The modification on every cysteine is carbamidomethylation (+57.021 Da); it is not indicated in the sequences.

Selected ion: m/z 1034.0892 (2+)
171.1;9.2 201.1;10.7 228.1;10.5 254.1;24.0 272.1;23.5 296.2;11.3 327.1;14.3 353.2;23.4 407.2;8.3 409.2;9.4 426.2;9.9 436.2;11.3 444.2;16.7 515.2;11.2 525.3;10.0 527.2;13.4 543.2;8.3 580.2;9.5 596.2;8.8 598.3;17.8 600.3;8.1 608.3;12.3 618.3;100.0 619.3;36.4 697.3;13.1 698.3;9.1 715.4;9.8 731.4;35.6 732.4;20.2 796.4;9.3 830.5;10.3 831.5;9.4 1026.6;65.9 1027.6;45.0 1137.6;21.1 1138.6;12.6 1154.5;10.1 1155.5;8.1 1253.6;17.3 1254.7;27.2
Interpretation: AVTVQDTVVQPVVLPTTTAK
Confidence: 99%
Molecular formula: C92H159N23O30
Calculated monoisotopic mass: 2066.1623 Da
Mass error: +0.7 ppm
Explained intensity: 69%
Cleavages seen: 9 of 19
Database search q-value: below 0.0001
From protein: DUF3134 domain-containing protein (Tery_4590, Q10W08)
Position in protein: 195-214
Species: Trichodesmium erythraeum
Observed mass: 2066.164 Da
Ion assignments:
171.1;9.2(b(2)) 201.1;10.7(y(2)-NH3) 228.1;10.5(?) 254.1;24.0(b(3)-H2O) 272.1;23.5(b(3)) 296.2;11.3(?) 327.1;14.3(?) 353.2;23.4(b(4)-H2O) 407.2;8.3(?) 409.2;9.4(?) 426.2;9.9(?) 436.2;11.3(?) 444.2;16.7(?) 515.2;11.2(?) 525.3;10.0(?) 527.2;13.4(?) 543.2;8.3(?) 580.2;9.5(?) 596.2;8.8(b(6)-H2O) 598.3;17.8(?) 600.3;8.1(y(6)-H2O) 608.3;12.3(?) 618.3;100.0(y(6)) 619.3;36.4(y(6) 13C) 697.3;13.1(b(7)-H2O) 698.3;9.1(?) 715.4;9.8(b(7)) 731.4;35.6(y(7)) 732.4;20.2(y(7) 13C) 796.4;9.3(b(8)-H2O) 830.5;10.3(y(8)) 831.5;9.4(?) 1026.6;65.9(y(10)) 1027.6;45.0(y(10) 13C) 1137.6;21.1(y(11)-NH3) 1138.6;12.6(?) 1154.5;10.1(y(11)) 1155.5;8.1(y(11) 13C) 1253.6;17.3(y(12)) 1254.7;27.2(?)

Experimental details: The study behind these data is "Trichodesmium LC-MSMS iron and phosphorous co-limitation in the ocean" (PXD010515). The sample comes from Trichodesmium erythraeum IMS101. Recorded for this sample: strain: IMS101. Cleavage enzyme: trypsin. The measurements were made on Orbitrap Fusion. Fragments were measured at unit resolution, so match them within 0.5 m/z.